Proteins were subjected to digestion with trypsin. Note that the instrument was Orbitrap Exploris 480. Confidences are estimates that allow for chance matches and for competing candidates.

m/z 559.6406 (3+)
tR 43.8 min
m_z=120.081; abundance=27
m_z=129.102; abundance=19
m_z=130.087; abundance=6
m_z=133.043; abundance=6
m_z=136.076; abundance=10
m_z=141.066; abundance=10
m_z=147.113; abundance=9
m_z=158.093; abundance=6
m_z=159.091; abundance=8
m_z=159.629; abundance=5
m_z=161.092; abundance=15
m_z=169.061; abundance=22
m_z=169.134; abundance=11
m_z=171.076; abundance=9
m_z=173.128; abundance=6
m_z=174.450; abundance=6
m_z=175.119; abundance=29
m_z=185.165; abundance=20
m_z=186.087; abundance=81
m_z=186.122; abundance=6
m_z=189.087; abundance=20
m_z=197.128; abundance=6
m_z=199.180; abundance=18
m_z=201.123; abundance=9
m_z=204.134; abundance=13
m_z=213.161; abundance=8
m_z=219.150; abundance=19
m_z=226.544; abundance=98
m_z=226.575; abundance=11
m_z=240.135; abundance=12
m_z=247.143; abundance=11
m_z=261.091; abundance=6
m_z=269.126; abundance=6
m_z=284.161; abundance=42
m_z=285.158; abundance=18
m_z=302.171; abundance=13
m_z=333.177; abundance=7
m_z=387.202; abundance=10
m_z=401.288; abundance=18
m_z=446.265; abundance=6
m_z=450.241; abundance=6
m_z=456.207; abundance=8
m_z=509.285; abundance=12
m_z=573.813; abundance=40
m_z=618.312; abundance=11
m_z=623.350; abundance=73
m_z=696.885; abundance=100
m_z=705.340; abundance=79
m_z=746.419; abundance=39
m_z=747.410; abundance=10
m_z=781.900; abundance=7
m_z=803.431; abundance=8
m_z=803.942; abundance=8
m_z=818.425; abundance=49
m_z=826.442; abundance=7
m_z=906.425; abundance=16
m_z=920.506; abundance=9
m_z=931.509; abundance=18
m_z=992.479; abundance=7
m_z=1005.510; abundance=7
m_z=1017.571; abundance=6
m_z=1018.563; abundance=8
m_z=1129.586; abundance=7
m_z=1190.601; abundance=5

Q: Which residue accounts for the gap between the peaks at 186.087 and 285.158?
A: It works out to 99.071, which fits valine (V) (residue mass 99.068).

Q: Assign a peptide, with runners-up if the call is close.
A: ANVFVTTTGNRDIIR
ID confidence: 0.99
Also possible: none found

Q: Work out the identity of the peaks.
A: [(175.119, "y1"), (401.288, "y3"), (573.813, "y10^2+"), (623.350, "y11^2+"), (696.885, "y12^2+"), (746.419, "y13^2+"), (803.431, "y14^2+"), (186.087, "b2"), (285.158, "b3"), (1005.510, "b10"), (826.442, "y7-NH3"), (1129.586, "y10-NH3"), (169.061, "b2-NH3"), (158.093, "a2"), (173.128, "internal-VT-CO"), (201.123, "internal-VT"), (219.150, "internal-VF-CO"), (247.143, "internal-VF"), (120.081, "immonium F")]
Probable second peptide in the scan: TSLISGDLEGK [z=2] - y1 147.113, b2 189.087, y2 204.134, b3 302.171, y3 333.177, y4 446.265, y6 618.312, y7 705.340, y8 818.425, y9 931.509